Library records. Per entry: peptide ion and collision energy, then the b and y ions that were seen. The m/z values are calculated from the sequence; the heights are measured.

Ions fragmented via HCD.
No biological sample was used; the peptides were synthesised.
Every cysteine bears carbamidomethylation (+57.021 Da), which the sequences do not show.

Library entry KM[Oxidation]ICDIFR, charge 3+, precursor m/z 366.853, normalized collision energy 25
161.5973 [1] y2++
175.1190 [16] y1
195.1145 [3] b3++
218.1394 [2] y3++
275.1298 [2] b4++
276.1376 [7] b2
322.1874 [100] y2
332.6433 [3] b5++
355.6682 [2] y5++
389.1853 [1] b6++
389.2217 [23] b3
435.2714 [30] y3
549.2524 [7] b4
550.2984 [28] y4
664.2793 [36] b5
710.3290 [2] y5

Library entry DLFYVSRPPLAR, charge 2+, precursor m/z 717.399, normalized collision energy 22
175.1190 [18] y1
229.1183 [3] b2
376.1867 [7] b3
539.2500 [4] b4
553.3456 [17] y5
594.8242 [3] b10++
603.3431 [6] y10++
638.3184 [5] b5
659.8851 [100] y11++
1259.6783 [12] b11

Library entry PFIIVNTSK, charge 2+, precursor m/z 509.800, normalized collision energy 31
147.1128 [22] y1
234.1448 [8] y2
245.1284 [100] b2
335.1925 [10] y3
358.2125 [30] b3
449.2354 [20] y4
471.2966 [7] b4
548.3038 [38] y5
661.3879 [62] y6
774.4720 [94] y7
921.5404 [43] y8

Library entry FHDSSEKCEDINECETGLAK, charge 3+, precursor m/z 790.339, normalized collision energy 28
147.1128 [14] y1
218.1499 [20] y2
285.1346 [100] b2
331.2340 [4] y3
388.2554 [14] y4
400.1616 [21] b3
487.1936 [13] b4
489.3031 [18] y5
496.2005 [9] b8++
511.2346 [4] y9++
560.7219 [18] b9++
574.2256 [5] b5
618.2353 [48] b10++
618.3457 [12] y6
674.7773 [22] b11++
703.2682 [12] b6
731.7988 [8] b12++
769.8267 [5] y13++
778.3763 [35] y7
796.3201 [10] b13++
831.3632 [8] b7
833.8742 [7] y14++
876.3354 [4] b14++
898.3955 [5] y15++
907.4189 [35] y8
940.8568 [4] b15++
985.4275 [22] y17++
991.3806 [5] b16++
991.3938 [5] b8
1019.8913 [4] b17++
1021.4619 [58] y9
1042.9410 [78] y18++
1076.4333 [4] b18++
1111.9519 [7] b19++
1120.4364 [5] b9
1134.5459 [21] y10
1235.4634 [9] b10
1249.5729 [11] y11
1348.5474 [5] b11
1378.6155 [8] y12
1538.6461 [5] y13

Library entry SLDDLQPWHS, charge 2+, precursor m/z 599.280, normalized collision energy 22
106.0499 [1] y1
201.1234 [29] b2
243.1088 [7] y2
316.1503 [11] b3
384.1954 [1] y6++
429.1881 [3] y3
431.1772 [13] b4
499.2223 [3] y8++
526.2408 [100] y4
544.2613 [16] b5
546.7591 [3] b9++
555.7643 [3] y9++
654.2994 [25] y5
672.3199 [25] b6
767.3835 [12] y6
882.4105 [14] y7
955.4520 [1] b8
997.4374 [68] y8

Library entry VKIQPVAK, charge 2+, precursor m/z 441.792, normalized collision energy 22
147.1128 [8] y1
218.1499 [8] y2
228.1707 [31] b2
341.2547 [7] b3
392.2580 [35] y7++
414.2711 [27] y4
469.3133 [7] b4
542.3297 [11] y5
655.4138 [100] y6
665.4344 [5] b6
736.4716 [9] b7
783.5087 [4] y7